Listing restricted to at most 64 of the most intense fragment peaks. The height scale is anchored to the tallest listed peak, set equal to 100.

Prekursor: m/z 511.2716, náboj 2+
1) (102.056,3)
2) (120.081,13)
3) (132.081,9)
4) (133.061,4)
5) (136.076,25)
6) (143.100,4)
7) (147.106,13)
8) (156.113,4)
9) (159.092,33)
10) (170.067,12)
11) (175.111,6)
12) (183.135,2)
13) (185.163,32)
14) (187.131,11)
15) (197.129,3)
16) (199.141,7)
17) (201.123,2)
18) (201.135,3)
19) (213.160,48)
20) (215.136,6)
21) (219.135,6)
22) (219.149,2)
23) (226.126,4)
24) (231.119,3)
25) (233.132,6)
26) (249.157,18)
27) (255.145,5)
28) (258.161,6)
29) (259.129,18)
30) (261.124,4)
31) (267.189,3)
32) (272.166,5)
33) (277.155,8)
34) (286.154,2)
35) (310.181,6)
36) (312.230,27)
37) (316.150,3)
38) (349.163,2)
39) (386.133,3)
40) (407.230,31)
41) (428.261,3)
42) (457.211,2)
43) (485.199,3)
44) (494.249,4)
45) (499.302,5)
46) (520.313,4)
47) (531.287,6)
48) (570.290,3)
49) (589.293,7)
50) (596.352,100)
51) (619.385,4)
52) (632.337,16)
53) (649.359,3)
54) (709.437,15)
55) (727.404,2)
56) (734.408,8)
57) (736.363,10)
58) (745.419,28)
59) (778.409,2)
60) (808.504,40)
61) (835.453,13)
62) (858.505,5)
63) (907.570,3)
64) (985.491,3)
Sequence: WTDVLPYK (very likely, 90%)
Modifications: none
Monoisotopic mass: 1020.5280 Da
Precursor error: +0.6 ppm
Share of listed intensity explained: 18%
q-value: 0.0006
Observed mass: 1020.529 Da
Cleavage: one end was not made by the enzyme
Residues whose order the peaks leave open: Y7-K8
Peak identities: 136.076 immonium Y, 159.092 immonium W, 310.181 y2, 407.230 y3, 520.313 y4, 619.385 y5, 734.408 y6, 835.453 y7

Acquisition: Digestion protease: trypsin.